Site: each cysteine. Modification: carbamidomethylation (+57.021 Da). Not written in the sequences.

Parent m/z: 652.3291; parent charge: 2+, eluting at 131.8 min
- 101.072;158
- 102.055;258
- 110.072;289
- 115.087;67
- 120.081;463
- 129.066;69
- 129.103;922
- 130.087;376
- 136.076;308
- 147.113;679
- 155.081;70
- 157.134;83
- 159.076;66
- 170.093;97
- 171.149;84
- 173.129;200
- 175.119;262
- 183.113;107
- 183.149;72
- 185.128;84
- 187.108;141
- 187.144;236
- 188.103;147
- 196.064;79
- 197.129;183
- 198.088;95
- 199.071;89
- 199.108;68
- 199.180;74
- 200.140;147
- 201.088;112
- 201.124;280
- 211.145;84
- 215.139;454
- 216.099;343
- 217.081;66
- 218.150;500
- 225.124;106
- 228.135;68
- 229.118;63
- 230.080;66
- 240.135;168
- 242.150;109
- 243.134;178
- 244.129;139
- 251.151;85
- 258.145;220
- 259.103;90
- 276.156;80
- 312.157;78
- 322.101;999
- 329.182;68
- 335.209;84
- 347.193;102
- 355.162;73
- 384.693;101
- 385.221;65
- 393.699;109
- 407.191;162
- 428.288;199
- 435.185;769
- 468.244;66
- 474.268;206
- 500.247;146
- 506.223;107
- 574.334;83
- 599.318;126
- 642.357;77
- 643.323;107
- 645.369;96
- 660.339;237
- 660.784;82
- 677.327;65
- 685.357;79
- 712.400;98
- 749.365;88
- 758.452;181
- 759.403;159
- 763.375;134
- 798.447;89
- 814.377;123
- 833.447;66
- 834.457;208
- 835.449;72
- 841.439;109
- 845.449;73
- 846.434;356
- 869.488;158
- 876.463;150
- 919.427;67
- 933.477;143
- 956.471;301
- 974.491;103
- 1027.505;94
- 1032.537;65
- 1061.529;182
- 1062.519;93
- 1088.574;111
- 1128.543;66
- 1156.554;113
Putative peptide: ELSQSVADLGER (confident)
Theoretical neutral mass: 1302.6416 Da
Error: +1.6 ppm
Matched intensity: 19%
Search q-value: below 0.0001
Protein match: Microtubule-actin cross-linking factor 1 isoform X1 (macf1a, A0AB32T8N6)
Residues: 5397-5408
Species: Danio rerio
Stretches of unproven order: E1-L2, A7-D8, L9-E11
Marked peaks: [(101.072, "imm Q"), (102.055, "a1"), (175.119, "y1"), (215.139, "a2"), (225.124, "b2-H2O"), (243.134, "b2"), (312.157, "b3-H2O"), (474.268, "y4"), (643.323, "p-H2O++"), (660.339, "y6"), (759.403, "y7"), (846.434, "y8"), (956.471, "y9-H2O"), (974.491, "y9"), (1061.529, "y10")]
Likely also present: RLDDVLEDAEK [z=2] - y1 147.113, y2 276.156, y3 347.193, b3 385.221, b4 500.247, b5 599.318, b6 712.400, b7 841.439, b9 1027.505, b10 1156.554

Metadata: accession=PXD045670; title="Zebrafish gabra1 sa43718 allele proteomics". Biological source: Danio rerio. Proteomics of whole brain homogenates from zebrafish larvae carrying the gabra1 sa43718 nonsense allele compared with wildtype siblings. Pools of nine brains per genotype with two biological replicates were analysed to find proteins with abnormal expression after loss of gabra1 function. Proteins were subjected to digestion with trypsin. Tandem mass spectra were obtained on Q Exactive.